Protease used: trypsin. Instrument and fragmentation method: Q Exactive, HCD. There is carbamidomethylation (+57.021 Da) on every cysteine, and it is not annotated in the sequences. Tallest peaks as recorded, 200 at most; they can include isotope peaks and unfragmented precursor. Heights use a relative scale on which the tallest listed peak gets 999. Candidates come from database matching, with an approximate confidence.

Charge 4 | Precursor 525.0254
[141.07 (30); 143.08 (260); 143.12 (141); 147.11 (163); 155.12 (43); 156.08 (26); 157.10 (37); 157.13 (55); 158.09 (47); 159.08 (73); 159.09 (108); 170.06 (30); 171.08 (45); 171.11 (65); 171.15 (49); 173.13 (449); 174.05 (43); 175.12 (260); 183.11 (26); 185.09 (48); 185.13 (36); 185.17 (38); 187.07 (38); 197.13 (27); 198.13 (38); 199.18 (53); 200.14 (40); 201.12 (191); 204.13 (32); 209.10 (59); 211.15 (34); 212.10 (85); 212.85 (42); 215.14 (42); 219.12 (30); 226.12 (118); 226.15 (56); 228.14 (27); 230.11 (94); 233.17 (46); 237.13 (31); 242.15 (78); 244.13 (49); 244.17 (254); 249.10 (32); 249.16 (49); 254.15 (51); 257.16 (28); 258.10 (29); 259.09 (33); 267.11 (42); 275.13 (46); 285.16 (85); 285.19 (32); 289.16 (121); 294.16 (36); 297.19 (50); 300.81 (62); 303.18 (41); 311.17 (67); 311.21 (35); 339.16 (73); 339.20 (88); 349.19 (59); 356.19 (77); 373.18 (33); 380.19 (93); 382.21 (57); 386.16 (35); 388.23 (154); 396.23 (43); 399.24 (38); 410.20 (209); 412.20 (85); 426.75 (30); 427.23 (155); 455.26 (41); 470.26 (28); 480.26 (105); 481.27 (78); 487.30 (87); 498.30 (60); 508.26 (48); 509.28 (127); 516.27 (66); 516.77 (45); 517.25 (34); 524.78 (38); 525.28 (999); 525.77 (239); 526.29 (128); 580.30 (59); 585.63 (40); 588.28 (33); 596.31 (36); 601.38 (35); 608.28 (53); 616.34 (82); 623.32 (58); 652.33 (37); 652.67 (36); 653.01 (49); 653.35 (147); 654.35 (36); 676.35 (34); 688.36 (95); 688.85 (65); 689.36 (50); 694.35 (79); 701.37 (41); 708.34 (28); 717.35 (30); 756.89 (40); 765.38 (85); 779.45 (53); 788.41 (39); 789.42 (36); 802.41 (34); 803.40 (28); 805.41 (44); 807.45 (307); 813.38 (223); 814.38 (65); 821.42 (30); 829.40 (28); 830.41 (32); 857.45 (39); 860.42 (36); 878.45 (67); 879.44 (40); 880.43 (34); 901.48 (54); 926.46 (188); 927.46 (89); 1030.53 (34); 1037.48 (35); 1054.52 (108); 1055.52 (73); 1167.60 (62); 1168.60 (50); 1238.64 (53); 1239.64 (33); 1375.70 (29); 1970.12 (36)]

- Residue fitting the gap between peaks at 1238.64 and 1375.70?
  The peaks are 137.06 apart, matching histidine (H) with residue mass 137.06.

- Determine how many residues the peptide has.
  18 residues.

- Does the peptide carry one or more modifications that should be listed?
  No, none to report.

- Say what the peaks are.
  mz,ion
175.12,y1 +R
289.16,y2 +N
388.23,y3 +V
653.35,y5 +QH
813.38,y6 +C
926.46,y7 +L
1054.52,y8 +Q
1167.60,y9 +I
1238.64,y10 +A
1375.70,y11 +H
688.36,y11++
756.89,y12++ +H
821.42,y13++ +E
585.63,y14+++ +L
623.32,y15+++ +L
652.33,y16+++ +S
143.08,b2 +AA
230.11,b3 +S
158.09,y1-NH3
508.26,y4-NH3
1037.48,y8-NH3
212.10,b3-H2O
380.19,internal-LEH
517.25,internal-LEHH
652.67,y16+++ iso1
654.35,y5 iso1
814.38,y6 iso1
927.46,y7 iso1
1055.52,y8 iso1
1239.64,y10 iso1

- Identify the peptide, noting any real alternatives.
  AASLLEHHAIQLCQHVNR (99%)